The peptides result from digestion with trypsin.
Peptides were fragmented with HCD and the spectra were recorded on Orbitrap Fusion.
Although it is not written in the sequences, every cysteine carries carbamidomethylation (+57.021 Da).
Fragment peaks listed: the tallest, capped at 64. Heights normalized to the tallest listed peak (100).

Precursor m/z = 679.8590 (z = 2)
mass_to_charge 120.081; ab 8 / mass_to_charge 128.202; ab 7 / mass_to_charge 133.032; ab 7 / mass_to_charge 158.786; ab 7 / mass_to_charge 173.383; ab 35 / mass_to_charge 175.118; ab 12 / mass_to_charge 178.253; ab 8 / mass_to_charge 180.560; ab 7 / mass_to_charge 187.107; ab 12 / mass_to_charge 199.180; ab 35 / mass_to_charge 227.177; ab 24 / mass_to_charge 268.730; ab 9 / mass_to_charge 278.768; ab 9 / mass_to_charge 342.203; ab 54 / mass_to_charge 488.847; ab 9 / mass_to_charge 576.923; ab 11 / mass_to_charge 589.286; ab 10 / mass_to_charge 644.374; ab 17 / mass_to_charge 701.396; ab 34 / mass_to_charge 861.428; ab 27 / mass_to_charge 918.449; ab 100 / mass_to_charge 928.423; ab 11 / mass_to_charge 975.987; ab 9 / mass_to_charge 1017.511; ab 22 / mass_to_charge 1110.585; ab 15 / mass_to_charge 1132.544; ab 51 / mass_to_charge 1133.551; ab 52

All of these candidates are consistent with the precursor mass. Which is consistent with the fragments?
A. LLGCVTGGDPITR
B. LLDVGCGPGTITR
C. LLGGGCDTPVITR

Option: B; peptide: LLDVGCGPGTITR. The counts of b and y ions that match are 3 for A, 9 for B and 3 for C.

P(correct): 99%
Identified fragments: 175.118 [y1] | 199.180 [a2] | 227.177 [b2] | 342.203 [b3] | 644.374 [y6] | 701.396 [y7] | 861.428 [y8] | 918.449 [y9] | 1017.511 [y10] | 1132.544 [y11] | 1133.551 [y11 isotope]